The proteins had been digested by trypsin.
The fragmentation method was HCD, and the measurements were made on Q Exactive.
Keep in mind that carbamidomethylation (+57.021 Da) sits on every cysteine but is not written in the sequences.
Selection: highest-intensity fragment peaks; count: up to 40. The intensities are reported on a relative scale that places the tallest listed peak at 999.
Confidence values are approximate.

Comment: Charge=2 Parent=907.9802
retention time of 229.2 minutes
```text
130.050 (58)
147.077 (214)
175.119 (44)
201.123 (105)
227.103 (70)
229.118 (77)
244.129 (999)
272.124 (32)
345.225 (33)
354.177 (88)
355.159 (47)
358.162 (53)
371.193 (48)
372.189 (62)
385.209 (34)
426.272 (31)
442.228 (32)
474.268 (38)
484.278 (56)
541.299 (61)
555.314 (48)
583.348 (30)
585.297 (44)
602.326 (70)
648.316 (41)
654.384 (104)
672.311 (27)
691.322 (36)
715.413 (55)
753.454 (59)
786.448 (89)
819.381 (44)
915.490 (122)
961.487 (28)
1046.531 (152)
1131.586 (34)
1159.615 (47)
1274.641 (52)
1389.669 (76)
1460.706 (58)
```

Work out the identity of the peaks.
y1-NH3+ at 130.050, y1+ at 147.077, int(LD-CO) at 201.123, y2-NH3+ at 227.103, int(LD) at 229.118, y2+ at 244.129, int(DGV) at 272.124, y3-H2O+ at 354.177, y3-NH3+ at 355.159, int(DGVV) at 371.193, y3+ at 372.189, b4+ at 385.209, b5+ at 484.278, b6+ at 583.348, y6+ at 585.297, b7+ at 654.384, b8+ at 753.454, b11+ at 1131.586

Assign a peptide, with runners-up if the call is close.
VLDGVVAVFCAVGGVQPQ, 0.99

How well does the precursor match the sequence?
From the calculated m/z, 907.9771, an error of +3.4 ppm follows.